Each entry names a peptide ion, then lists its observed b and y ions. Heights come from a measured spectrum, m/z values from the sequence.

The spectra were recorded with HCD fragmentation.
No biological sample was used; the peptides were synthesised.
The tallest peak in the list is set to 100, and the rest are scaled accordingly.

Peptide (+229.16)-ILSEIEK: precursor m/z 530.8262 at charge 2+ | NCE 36
(147.113 | 25) y1
(276.155 | 14) y2
(343.254 | 13) b1
(389.239 | 5) y3
(456.338 | 14) b2
(543.370 | 14) b3
(605.314 | 1) y5
(672.413 | 100) b4
(718.398 | 2) y6
(785.497 | 32) b5
(914.540 | 19) b6

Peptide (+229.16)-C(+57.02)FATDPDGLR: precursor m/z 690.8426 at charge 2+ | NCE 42
(175.119 | 42) y1
(288.203 | 2) y2
(345.224 | 100) y3
(390.201 | 34) b1
(460.251 | 2) y4
(537.269 | 18) b2
(557.304 | 89) y5
(608.306 | 14) b3
(709.354 | 7) b4
(824.381 | 38) b5
(1036.461 | 3) b7
(1093.482 | 1) b8

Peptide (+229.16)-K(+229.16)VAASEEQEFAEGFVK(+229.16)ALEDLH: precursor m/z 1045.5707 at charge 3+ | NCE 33
(156.077 | 100) y1
(269.161 | 37) y2
(384.188 | 10) y3
(513.230 | 13) y4
(587.348 | 10) b7++
(651.377 | 23) b8++
(679.388 | 11) y10++
(697.352 | 19) y6
(715.898 | 63) b9++
(743.909 | 10) y11++
(779.427 | 11) y12++
(789.432 | 36) b10++
(824.951 | 33) b11++
(889.472 | 26) b12++
(917.983 | 26) b13++
(991.517 | 10) b14++
(1054.609 | 13) y7
(1219.680 | 19) b16++
(1255.199 | 10) b17++
(1311.741 | 19) b18++
(1357.768 | 11) y10
(1376.262 | 10) b19++
(1486.810 | 13) y11

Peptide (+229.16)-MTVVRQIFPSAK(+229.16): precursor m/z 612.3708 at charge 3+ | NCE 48
(316.202 | 5) y4++
(361.211 | 43) b1
(376.276 | 50) y1
(408.752 | 42) b5++
(447.313 | 34) y2
(462.258 | 70) b2
(472.781 | 12) b6++
(529.323 | 7) b7++
(534.345 | 43) y3
(561.327 | 100) b3
(602.857 | 3) b8++
(631.398 | 72) y4
(660.395 | 42) b4
(730.418 | 2) b11++
(778.466 | 16) y5
(816.496 | 16) b5
(891.550 | 2) y6
(1019.609 | 4) y7

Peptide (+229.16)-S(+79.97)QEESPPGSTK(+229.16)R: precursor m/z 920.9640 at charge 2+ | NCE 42
(175.119 | 56) y1
(397.169 | 18) b1
(486.295 | 37) y7++
(529.811 | 19) y8++
(532.377 | 18) y2
(594.333 | 7) y9++
(654.270 | 12) b3
(777.478 | 16) y5
(874.531 | 34) y6
(971.584 | 100) y7
(1058.616 | 62) y8
(1187.658 | 26) y9
(1316.701 | 8) y10